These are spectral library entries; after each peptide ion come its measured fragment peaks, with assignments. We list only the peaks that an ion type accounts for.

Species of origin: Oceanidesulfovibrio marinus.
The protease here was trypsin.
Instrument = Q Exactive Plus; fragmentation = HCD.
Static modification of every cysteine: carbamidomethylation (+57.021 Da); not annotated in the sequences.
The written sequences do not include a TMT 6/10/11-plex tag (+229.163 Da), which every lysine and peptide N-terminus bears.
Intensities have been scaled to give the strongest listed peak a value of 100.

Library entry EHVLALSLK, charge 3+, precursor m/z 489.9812
[102.055,8] immonium E
[230.170,32] whole tag
[248.639,10] b2++
[298.173,30] b3++
[354.715,29] b4++
[359.212,12] b1
[376.275,100] y1
[390.234,26] b5++
[496.271,41] b2
[576.391,35] y3
[595.340,21] b3
[689.476,11] y4
[708.424,6] b4
[760.512,10] y5
Conf.: confident

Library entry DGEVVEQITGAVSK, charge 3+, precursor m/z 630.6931
[101.071,11] immonium Q
[102.055,14] immonium E
[159.076,7] internal TG
[197.128,4] internal IT-H2O
[215.139,6] internal IT
[229.118,11] internal EV
[230.113,12] internal TGA
[230.170,15] whole tag
[240.097,21] internal EQ-H2O
[258.108,24] internal EQ
[345.197,14] b1
[357.176,7] internal VEQ
[376.275,46] y1
[463.307,100] y2
[531.261,12] b3
[562.376,45] y3
[633.414,17] y4
[690.434,49] y5
[701.405,4] a5
[729.398,64] b5
[791.482,44] y6
[858.440,25] b6
[904.563,5] y7
[986.499,45] b7
[1099.578,5] b8
Conf.: confident

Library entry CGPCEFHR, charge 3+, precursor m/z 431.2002
[110.071,100] immonium H
[120.081,10] immonium F
[158.092,7] y1-NH3
[175.119,43] y1
[230.170,11] whole tag
[312.177,10] y2
[390.200,10] b1
[447.222,40] b2
[459.245,13] y3
[588.289,11] y4
[748.317,8] y5
Conf.: confident

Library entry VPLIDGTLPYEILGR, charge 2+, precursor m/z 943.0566
[175.119,7] y1
[183.149,7] internal PL-CO
[211.144,10] internal PL
[230.170,58] whole tag
[301.243,51] a1
[329.238,100] b1
[390.165,4] internal PYE
[458.308,5] y4
[539.376,6] b3
[652.458,4] b4
[767.487,11] b5
[847.468,10] y7
[1038.641,5] b8
[1118.621,21] y10
[1233.648,7] y11
[1346.727,4] y12
[1556.869,38] y14
Conf.: confident